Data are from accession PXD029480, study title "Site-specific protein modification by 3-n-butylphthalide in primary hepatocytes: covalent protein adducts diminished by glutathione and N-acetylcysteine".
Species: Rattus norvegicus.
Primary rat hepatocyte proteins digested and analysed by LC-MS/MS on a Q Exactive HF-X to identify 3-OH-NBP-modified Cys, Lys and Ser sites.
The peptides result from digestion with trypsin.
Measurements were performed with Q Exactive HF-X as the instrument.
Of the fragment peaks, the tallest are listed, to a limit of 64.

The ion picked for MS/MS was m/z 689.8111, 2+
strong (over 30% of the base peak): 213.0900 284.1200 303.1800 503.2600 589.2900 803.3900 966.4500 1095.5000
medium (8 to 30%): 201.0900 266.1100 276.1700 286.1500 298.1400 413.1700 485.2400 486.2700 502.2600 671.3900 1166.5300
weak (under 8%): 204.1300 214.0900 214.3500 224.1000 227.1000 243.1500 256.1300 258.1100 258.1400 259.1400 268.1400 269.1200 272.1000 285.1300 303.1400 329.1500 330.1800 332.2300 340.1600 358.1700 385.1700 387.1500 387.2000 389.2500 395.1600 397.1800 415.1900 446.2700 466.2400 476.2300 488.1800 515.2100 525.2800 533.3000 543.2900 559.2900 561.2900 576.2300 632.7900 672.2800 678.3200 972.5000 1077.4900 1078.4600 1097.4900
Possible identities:
  DPAEYDVSPETR (near certain, 99%)
Monoisotopic mass: 1377.6048 Da
Error: +2.0 ppm
Bond coverage: 7 of 11
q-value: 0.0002
Observed mass: 1377.608 Da
Specificity: one end was not made by the enzyme
Explained peaks:
966.4500 → y8
284.1200 → b3
803.3900 → y7
589.2900 → y5
213.0900 → b2
1095.5000 → y9
413.1700 → b4
276.1700 → y2
1166.5300 → y10
502.2600 → y4
266.1100 → b3-H2O
298.1400 → internal PAE
485.2400 → y4-NH3
1077.4900 → y9-H2O
385.1700 → a4
576.2300 → b5
395.1600 → b4-H2O
387.2000 → y3-H2O
256.1300 → a3
1078.4600 → y9-NH3
259.1400 → y2-NH3